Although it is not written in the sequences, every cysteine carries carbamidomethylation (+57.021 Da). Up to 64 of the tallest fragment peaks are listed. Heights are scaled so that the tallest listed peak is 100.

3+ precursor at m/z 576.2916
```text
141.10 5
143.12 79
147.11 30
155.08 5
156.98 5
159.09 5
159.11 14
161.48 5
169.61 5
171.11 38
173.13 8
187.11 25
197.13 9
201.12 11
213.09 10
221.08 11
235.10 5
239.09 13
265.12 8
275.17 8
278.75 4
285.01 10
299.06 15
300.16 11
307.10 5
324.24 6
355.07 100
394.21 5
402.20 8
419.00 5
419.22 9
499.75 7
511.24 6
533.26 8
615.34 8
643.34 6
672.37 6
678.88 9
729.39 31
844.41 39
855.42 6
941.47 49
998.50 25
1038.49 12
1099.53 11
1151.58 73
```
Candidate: GLEAASVTGPDGGPVQGSK
ID confidence: very strong, 99%
Modifications: none; Elemental formula: C72H119N21O28; Precursor mass error: -0.2 ppm; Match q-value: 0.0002; Organism: Caenorhabditis elegans
Explained peaks: a2 143.12 | y1 147.11 | GP internal 155.08 | SV-CO internal 159.11 | b2 171.11 | VT-CO internal 173.13 | SV internal 187.11 | PV internal 197.13 | VT internal 201.12 | PD internal 213.09 | b3 300.16 | y4-NH3 402.20 | y4 419.22 | y11^2 499.75 | b6-H2O 511.24 | y6 615.34 | y7 672.37 | b8 729.39 | y9 844.41 | y10 941.47 | y12 1099.53

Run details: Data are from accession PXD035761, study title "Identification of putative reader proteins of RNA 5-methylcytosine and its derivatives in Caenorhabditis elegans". Origin (species): Caenorhabditis elegans. Sample details: material: whole worm lysate, RNA bait pulldown; time: gravid adult; medium: NGM plates with E. coli HB101. The protease used was trypsin. Run on Q Exactive. Processing: isotope clusters collapsed and converted to charge 1; other peaks left as measured.